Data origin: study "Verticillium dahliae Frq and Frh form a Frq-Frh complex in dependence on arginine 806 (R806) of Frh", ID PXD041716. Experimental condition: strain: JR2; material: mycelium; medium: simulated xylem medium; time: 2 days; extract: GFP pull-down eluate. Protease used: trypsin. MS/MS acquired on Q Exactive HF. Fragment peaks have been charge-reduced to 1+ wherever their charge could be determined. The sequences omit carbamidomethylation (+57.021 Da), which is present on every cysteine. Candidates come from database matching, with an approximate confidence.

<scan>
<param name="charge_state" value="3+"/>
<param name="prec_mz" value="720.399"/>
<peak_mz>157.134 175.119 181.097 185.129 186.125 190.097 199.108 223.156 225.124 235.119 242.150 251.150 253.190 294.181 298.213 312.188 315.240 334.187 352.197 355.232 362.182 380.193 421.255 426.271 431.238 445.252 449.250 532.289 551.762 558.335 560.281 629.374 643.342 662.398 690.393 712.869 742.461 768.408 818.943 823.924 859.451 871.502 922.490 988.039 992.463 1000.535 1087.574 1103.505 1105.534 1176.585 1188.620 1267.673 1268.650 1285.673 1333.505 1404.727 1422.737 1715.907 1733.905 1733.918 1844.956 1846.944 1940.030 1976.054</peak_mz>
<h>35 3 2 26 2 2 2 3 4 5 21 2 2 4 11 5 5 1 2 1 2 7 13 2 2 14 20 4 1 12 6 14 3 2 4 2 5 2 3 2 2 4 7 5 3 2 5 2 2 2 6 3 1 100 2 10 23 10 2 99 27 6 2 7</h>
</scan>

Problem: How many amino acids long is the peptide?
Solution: A total of 20 residues.

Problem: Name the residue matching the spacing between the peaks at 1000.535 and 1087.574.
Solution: The separation is 87.039, consistent with serine (S) at residue mass 87.032.

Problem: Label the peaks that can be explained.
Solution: 175.119 is y1 +R | 445.252 is y4 +GNV | 558.335 is y5 +I | 629.374 is y6 +A | 742.461 is y7 +L | 871.502 is y8 +E | 1000.535 is y9 +E | 1087.574 is y10 +S | 1188.620 is y11 +T | 1285.673 is y12 +P | 643.342 is y12^2 | 1422.737 is y13 +H | 768.408 is y14^2 +L | 818.943 is y15^2 +T | 1733.918 is y16 +P | 988.039 is y18^2 +LQ | 185.129 is b2 +AI | 298.213 is b3 +L | 426.271 is b4 +Q | 1267.673 is y12-H2O | 1268.650 is y12-NH3 | 1404.727 is y13-H2O | 1715.907 is y16-H2O | 1844.956 is y17-NH3 | 922.490 is y17-H2O^2 | 157.134 is a2 | 181.097 is internal PT-H2O | 199.108 is internal PT | 223.156 is internal LH-CO | 235.119 is internal HP | 242.150 is internal LQ | 251.150 is internal LH | 334.187 is internal TLH-H2O | 352.197 is internal TLH | 355.232 is internal ILQ | 449.250 is internal PTLH

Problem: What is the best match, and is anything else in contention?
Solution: AILQPTLHPTSEELAIGNVR [0.99]

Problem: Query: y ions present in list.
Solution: y1, y4, y5, y6, y7, y8, y9, y10, y11, y12, y13, y14, y15, y16 and y18.

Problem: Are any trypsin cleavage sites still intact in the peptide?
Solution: Zero.